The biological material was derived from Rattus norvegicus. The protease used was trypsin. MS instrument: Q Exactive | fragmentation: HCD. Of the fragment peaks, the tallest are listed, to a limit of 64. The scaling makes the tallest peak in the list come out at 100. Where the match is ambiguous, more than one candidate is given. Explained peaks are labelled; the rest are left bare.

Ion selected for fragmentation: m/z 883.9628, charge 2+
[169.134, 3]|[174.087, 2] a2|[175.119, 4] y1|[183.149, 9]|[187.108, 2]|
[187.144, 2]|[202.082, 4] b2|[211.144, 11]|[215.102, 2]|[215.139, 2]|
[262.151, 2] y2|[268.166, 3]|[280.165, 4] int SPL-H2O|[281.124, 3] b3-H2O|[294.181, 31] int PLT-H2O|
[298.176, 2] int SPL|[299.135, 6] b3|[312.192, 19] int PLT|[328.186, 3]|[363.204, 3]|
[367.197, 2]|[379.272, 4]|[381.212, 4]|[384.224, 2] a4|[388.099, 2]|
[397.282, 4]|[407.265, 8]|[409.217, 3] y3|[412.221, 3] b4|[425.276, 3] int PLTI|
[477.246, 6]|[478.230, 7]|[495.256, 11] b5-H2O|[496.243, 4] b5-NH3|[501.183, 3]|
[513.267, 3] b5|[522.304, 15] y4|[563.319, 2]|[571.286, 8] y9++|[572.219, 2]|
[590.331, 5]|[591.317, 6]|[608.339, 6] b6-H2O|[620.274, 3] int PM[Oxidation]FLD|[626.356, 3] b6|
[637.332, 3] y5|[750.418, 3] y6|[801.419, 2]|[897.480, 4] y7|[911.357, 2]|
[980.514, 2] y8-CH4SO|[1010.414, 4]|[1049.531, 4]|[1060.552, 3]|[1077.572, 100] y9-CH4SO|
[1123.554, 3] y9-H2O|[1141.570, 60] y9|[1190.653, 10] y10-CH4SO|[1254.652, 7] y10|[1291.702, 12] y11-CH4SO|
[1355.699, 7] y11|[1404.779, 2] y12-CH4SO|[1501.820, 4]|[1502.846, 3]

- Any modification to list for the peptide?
  Yes: oxidation on M8.

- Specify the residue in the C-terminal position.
  Arginine, R.

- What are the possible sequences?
  NSPLTIPM[Oxidation]FLDLFSR
Confidence: 99%
Other possibilities: -

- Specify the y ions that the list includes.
  y1, y2, y3, y4, y5, y6, y7, y9, y10 and y11.